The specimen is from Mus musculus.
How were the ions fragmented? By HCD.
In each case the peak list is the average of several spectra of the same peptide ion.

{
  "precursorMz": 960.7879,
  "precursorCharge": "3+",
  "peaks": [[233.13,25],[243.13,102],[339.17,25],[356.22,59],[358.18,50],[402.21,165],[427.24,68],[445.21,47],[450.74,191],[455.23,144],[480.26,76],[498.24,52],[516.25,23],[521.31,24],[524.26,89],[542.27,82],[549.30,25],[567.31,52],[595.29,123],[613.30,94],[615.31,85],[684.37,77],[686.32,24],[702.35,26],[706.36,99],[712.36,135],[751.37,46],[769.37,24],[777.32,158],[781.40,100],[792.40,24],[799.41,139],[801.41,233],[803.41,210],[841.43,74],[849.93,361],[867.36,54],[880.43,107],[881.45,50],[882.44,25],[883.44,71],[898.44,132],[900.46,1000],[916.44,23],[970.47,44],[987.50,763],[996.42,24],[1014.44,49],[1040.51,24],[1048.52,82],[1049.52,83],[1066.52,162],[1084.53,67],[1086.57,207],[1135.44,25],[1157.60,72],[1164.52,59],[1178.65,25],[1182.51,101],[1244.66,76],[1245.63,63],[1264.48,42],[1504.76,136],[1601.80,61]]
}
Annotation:
358.18,internal PPY
402.21,y7++
445.21,internal PPYS
450.74,y8++
455.23,internal PPPY
480.26,y4
516.25,internal PPYSA
542.27,internal PPPYS
567.31,b6-H3PO4
613.30,internal PPPYSA
615.31,internal PPYSAV
706.36,y6
769.37,b8-H3PO4
792.40,y15-H2O++
801.41,y15++
803.41,y7
841.43,y16-NH3++
849.93,y16++
867.36,b8
883.44,y8-NH3
900.46,y8
916.44,b9-H3PO4
970.47,y9-NH3
987.50,y9
996.42,b9-H2O
1014.44,b9
1084.53,b11-H3PO4
1086.57,y10
1157.60,y11
1164.52,b11-H2O
1182.51,b11
1504.76,y14
1601.80,y15
Candidates: {"SVTS[+79.9663]PISDFPAPPPYSAVSPPPEAFSR": 0.60, "S[+79.9663]VTSPISDFPAPPPYSAVSPPPEAFSR": 0.30, "SVT[+79.9663]SPISDFPAPPPYSAVSPPPEAFSR": 0.05}
Protein: Synaptopodin-2 (Synpo2, Q91YE8)
Species: Mus musculus